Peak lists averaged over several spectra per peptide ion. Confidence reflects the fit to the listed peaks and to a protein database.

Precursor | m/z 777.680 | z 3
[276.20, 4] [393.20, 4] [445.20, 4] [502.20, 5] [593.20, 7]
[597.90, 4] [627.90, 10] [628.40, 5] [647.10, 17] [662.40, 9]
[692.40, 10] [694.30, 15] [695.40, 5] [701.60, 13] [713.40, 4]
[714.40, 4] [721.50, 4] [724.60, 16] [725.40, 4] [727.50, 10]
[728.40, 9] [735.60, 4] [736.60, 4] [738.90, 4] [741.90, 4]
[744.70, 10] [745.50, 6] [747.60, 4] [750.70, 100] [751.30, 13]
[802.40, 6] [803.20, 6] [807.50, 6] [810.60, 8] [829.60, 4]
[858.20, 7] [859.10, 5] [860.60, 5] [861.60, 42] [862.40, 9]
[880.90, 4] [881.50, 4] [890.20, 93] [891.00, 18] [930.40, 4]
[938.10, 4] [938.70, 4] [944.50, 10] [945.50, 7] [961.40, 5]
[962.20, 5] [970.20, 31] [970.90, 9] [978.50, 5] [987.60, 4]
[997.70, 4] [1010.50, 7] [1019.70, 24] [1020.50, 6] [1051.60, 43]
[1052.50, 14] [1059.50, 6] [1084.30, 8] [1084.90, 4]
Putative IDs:
1. QTYC(+57.02)GPIGAEYM(+15.99)HITSTEEK (confidence 99%)
PTMs: carbamidomethylation on C4 and oxidation on M12 | Molecular formula: C99H151N25O36S2 | Calculated monoisotopic mass: 2330.0195 Da | Bond coverage: 10 of 19 | Protein's organism: Escherichia coli | Order not shown by the fragments: Q1-T2, P6-A9, Y11-M12, T15-E18, E19-K20
Assignments: y2 at 276.20 | b3 at 393.20 | y10^2 at 627.90 | y17^3 at 647.10 | y11^2 at 692.40 | y6 at 694.30 | y6+i at 695.40 | y18^3 at 701.60 | b7-H2O at 802.40 | y7 at 807.50 | y15^2 at 861.60 | y16^2 at 890.20 | b9-H2O at 930.40 | y8 at 944.50 | y8+i at 945.50 | y17^2 at 970.20 | b18-H2O^2 at 1019.70 | y18^2 at 1051.60 | b19-H2O^2 or b19-NH3^2 at 1084.30

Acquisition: The sample was taken from Escherichia coli. Fragmentation method: CID. The fragment scans are low resolution (about ±0.5 m/z).